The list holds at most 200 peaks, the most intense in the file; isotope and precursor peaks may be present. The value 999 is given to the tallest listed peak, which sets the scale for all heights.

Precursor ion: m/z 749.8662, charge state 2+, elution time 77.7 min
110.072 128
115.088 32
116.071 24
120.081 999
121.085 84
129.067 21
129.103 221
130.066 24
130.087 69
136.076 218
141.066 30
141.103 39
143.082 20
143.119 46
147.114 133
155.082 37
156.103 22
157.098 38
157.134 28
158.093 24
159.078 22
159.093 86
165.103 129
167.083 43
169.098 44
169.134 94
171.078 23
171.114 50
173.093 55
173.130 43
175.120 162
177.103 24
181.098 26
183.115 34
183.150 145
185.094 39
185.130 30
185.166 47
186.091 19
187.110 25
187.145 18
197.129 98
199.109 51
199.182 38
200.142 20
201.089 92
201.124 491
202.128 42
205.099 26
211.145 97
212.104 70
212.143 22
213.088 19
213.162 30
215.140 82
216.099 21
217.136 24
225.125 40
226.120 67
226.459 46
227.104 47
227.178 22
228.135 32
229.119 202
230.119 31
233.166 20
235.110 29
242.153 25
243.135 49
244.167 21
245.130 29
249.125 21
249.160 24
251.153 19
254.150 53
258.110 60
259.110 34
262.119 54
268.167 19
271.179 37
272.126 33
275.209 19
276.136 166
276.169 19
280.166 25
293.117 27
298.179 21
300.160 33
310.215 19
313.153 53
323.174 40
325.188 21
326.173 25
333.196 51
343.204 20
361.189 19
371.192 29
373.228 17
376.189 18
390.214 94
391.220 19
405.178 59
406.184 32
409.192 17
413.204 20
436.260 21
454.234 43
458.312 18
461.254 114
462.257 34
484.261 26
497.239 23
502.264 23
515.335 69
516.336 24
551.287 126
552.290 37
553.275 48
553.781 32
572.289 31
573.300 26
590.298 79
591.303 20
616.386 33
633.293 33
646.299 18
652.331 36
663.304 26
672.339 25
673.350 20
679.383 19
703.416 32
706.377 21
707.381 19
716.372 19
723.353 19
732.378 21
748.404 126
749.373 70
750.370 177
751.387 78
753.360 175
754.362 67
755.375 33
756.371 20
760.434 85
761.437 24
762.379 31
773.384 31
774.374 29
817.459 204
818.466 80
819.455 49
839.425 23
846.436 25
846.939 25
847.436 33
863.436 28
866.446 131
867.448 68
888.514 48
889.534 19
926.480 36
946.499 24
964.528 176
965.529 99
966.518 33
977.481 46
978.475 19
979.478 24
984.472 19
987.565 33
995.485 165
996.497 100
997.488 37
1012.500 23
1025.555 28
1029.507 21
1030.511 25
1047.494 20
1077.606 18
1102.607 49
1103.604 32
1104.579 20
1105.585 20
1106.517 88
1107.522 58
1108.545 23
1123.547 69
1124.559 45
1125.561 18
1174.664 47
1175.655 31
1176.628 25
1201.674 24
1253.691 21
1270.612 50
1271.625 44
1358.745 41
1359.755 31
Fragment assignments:
ion	m/z
y1 +K	147.114
y2 +W	333.196
y3 +G	390.214
y4 +A	461.254
y5 +E	590.298
y6 +Y	753.360
y7 +I	866.446
y8 +E	995.485
y9 +Q	1123.547
y10 +F	1270.612
b2 +DI	229.119
b3 +F	376.189
b5 +QE	633.293
y1-H2O	129.103
y1-NH3	130.087
y5-H2O	572.289
y8-H2O	977.481
y9-NH3	1106.517
y9-H2O++	553.275
a2	201.124
internal-AG	129.067
internal-EA-CO	173.093
internal-EA	201.089
internal-EI-CO	215.140
internal-EI-H2O	225.125
internal-EI	243.135
internal-QE	258.110
internal-FQ	276.136
internal-YE	293.117
internal-QEI	371.192
internal-FQE	405.178
imm F	120.081
imm Y	136.076
imm W	159.093
imm F iso1	121.085
a2 iso1	202.128
y3 iso1	391.220
internal-FQE iso1	406.184
y4 iso1	462.257
y9-H2O++ iso1	553.781
y5 iso1	591.303
y6 iso1	754.362
y7 iso1	867.448
y8 iso1	996.497
y9-NH3 iso1	1107.522
y9 iso1	1124.559
y9 iso2	1125.561
y10 iso1	1271.625
ID: DIFQEIYEAGWK
Match confidence: 0.99
Calculated mass: 1497.7140 Da | Precursor mass error: +2.6 ppm | Intensity explained: 45% | Bond coverage: 10 of 11 | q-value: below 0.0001 | Neutral mass: 1497.718 Da | Residues whose order the peaks leave open: D1-I2

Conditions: Enzymatic digestion was performed using trypsin. Fragmentation type: HCD.